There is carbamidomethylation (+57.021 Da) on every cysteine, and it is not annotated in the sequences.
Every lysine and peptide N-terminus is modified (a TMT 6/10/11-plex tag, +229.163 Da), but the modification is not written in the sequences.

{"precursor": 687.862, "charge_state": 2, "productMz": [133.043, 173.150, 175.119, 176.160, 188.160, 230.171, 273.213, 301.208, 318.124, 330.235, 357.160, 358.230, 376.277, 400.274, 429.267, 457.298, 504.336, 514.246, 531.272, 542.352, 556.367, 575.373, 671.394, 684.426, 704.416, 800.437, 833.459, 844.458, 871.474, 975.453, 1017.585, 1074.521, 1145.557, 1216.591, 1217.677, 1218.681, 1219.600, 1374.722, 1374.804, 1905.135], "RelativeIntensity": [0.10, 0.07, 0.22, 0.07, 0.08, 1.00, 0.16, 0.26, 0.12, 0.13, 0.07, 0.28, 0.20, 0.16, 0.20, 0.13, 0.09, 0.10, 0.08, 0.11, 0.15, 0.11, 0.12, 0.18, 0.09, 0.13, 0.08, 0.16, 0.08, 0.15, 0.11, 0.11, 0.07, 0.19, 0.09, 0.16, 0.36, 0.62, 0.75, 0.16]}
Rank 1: AVGVQCPVCR (99%)
Mods: only the fixed ones; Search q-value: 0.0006; Source protein: E3 ubiquitin-protein ligase RNF25 (RNF25, Q96BH1); Observed mass: 1373.709 Da; Order taken from the database: P7-C9
Assigned peaks: immonium C(cam) = 133.04; y1 = 175.12; tag ion = 230.17; a1 = 273.21; b1 = 301.21; y2-NH3 = 318.12; int(CPV) = 357.16; b2 = 400.27; b3 = 457.30; y4-NH3 = 514.25; y4 = 531.27; b4 = 556.37; b5 = 684.43; b6 = 844.46; y8 = 975.45; y9 = 1074.52; precursor = 1374.72

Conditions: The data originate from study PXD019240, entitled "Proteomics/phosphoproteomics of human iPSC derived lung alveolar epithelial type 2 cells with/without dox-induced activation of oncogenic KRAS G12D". The sample was prepared from Homo sapiens. Protein cleavage by trypsin. Acquisition instrument: Q Exactive HF-X. Peaks come from MaxQuant's processed lists, in which most multiply charged fragments are given as 1+.